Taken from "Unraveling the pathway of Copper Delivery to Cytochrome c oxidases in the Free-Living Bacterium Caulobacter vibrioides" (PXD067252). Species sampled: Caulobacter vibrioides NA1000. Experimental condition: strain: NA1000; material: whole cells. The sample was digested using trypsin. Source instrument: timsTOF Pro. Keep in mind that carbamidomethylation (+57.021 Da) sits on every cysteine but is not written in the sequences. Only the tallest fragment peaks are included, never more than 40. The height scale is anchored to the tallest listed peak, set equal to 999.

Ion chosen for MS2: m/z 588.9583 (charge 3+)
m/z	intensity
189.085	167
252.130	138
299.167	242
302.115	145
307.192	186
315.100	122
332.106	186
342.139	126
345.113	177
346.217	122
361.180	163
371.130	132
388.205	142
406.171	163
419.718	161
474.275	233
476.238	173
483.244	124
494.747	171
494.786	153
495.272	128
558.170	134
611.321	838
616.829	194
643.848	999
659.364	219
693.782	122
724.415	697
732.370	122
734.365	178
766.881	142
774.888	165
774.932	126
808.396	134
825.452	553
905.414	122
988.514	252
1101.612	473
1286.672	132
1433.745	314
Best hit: DTDFGGALYTLHLGER
Probability correct: 0.99
Modifications: none
Molecular formula: C78H117N21O26
Explained intensity: 43%
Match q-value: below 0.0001
Source protein: GNAT-family holdfast biogenesis protein HfsK (hfsK, A0A0H3CE47)
Residues: 225-240
Protein's organism: Caulobacter vibrioides
Identified fragments: {"y3 +GER": 361.18, "y5 +HL": 611.32, "y7 +TL": 825.45, "y8 +Y": 988.51, "y12": 1286.67, "y12^2": 643.85, "y13 +F": 1433.75, "y14^2 +D": 774.89, "b3 +DTD": 332.11, "a2": 189.09, "internal GGAL": 299.17}